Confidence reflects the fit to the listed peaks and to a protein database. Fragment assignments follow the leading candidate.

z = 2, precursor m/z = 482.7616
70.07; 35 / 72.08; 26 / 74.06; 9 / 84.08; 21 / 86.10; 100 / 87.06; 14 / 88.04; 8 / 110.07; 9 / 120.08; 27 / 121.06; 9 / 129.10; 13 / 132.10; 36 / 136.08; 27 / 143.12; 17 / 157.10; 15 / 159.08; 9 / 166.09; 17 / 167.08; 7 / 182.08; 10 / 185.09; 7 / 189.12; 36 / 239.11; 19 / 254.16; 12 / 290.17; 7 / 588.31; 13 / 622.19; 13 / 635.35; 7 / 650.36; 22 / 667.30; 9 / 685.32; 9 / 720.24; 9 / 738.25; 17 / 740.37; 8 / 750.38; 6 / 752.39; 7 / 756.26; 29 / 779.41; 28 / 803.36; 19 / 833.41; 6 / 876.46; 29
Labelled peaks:
86.10	Imm-L/I
132.10	y1
189.12	y2
84.08	Imm-K-NH3
588.31	b5
74.06	Imm-T
290.17	y3
833.41	b8
Proposed sequence: KQMSISTGL
Match confidence: 0.99
Alternative assignments: none in contention
Modified residues: none
Calculated mass: 963.5059 Da
Precursor mass error: +2.8 ppm
Explained intensity: 32%
Bonds covered: 4 of 8
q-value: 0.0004
Protein: Condensin complex subunit 3 (NCAPG, Q9BPX3)
Position in protein: 569-577
Organism: Homo sapiens
Measured neutral mass: 963.509 Da

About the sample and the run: Organism: Homo sapiens. Sample conditions: extract: MHC class I immunoprecipitated peptides. There was no protease digestion in this experiment. The mass spectrometer was orbitrap.